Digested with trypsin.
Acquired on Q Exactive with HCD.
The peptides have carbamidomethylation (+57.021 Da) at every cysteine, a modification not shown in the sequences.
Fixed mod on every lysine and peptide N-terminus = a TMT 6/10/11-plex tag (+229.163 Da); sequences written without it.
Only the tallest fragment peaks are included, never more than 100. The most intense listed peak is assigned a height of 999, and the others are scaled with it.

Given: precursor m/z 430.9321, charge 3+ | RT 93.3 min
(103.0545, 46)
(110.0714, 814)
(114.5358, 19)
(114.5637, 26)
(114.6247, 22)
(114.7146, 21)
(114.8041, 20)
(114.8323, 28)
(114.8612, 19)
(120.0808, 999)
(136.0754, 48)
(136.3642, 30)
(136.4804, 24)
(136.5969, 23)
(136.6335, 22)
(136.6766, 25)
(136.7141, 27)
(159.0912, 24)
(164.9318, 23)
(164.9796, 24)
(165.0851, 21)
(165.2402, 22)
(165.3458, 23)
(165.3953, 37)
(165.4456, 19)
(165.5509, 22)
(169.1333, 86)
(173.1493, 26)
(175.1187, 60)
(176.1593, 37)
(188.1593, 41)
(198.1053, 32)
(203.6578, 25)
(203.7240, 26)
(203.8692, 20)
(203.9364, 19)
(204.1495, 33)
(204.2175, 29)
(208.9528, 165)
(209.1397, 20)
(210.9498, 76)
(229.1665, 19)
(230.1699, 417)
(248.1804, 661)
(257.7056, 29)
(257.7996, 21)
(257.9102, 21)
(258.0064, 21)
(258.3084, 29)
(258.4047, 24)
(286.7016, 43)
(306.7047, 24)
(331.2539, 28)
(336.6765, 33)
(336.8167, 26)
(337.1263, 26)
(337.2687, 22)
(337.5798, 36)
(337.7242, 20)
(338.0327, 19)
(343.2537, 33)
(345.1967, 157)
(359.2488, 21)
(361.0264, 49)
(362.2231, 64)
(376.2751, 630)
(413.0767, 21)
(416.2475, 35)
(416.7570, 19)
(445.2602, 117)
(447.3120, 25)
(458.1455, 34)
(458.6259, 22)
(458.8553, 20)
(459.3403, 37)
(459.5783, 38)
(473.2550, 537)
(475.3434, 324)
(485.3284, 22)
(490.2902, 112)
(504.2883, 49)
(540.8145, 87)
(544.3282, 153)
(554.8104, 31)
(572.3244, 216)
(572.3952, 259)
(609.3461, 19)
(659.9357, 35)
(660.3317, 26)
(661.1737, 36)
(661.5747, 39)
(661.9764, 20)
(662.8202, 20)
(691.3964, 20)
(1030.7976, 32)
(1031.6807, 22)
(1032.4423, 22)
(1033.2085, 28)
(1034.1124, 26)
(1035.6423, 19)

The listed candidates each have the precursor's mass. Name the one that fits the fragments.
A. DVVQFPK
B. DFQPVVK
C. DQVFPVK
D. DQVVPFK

C - DQVFPVK.

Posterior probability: 95%
Ions assigned: 376.2751 y1, 475.3434 y2, 572.3952 y3, 286.7016 y3++, 345.1967 b1, 473.2550 b2, 572.3244 b3, 359.2488 y1-NH3, 445.2602 a2, 544.3282 a3, 120.0808 F immonium, 230.1699 intact tag